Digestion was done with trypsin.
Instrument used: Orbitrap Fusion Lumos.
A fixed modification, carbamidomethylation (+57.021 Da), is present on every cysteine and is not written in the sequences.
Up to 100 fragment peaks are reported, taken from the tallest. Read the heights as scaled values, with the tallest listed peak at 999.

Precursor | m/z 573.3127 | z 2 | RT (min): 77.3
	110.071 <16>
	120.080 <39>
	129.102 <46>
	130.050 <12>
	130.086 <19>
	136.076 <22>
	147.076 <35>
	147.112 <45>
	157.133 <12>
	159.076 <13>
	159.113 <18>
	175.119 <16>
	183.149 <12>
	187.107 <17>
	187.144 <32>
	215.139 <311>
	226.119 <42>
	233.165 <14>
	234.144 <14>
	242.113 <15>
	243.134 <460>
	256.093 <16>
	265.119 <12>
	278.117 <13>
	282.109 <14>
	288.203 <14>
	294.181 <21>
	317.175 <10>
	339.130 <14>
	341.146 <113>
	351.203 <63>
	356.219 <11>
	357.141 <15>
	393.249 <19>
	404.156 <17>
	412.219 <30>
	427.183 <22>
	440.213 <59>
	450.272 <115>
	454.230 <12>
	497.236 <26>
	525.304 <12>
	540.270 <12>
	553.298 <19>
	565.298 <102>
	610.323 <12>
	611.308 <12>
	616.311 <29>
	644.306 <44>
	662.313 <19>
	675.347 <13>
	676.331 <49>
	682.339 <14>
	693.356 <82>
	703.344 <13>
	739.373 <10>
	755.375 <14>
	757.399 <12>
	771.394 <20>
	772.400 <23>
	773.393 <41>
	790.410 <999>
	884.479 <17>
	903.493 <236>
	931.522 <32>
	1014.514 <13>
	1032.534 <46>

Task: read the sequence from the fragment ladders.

The precursor, m/z 573.3127 with charge state 2+, has neutral mass 1144.611 Da.

The y-ion series, read from the C-terminus, with a start of 19.018 (water plus a proton):
y1 147.112: +128.094 = K
y2 294.181: +147.069 = F
y3 351.203: +57.022 = G
y4 450.272: +99.069 = V
y5 565.298: +115.026 = D
y6 693.356: +128.058 = Q
y7 790.410: +97.054 = P
y8 903.493: +113.083 = L/I
y9 1032.534: +129.041 = E
Taking the last y ion from MH+ leaves 113.08 = L/I

b fragments, read from the N-terminus, starting with one proton (1.007):
b2 243.134: +242.127 = a gap, perhaps E + L/I, or K + N
b3 356.219: +113.085 = L/I

The peptide assignment is LELPQDVGFK, for which the calculated mass is 1144.613 Da. These steps cannot tell L from I.

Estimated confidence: almost certain, 99%
Fragment assignments: 790.410 is y7, 243.134 is b2, 215.139 is a2, 903.493 is y8, 450.272 is y4, 341.146 is int. PQD, 565.298 is y5, 693.356 is y6, 351.203 is y3, 440.213 is int. PQDV, 676.331 is y6-NH3, 1032.534 is y9, 129.102 is y1-H2O, 147.112 is y1, 644.306 is int. PQDVGF, 226.119 is int. PQ, 120.080 is imm(F), 497.236 is int. PQDVG, 772.400 is y7-H2O, 294.181 is y2, 130.086 is y1-NH3, 675.347 is y6-H2O, 454.230 is int. LPQD, 356.219 is b3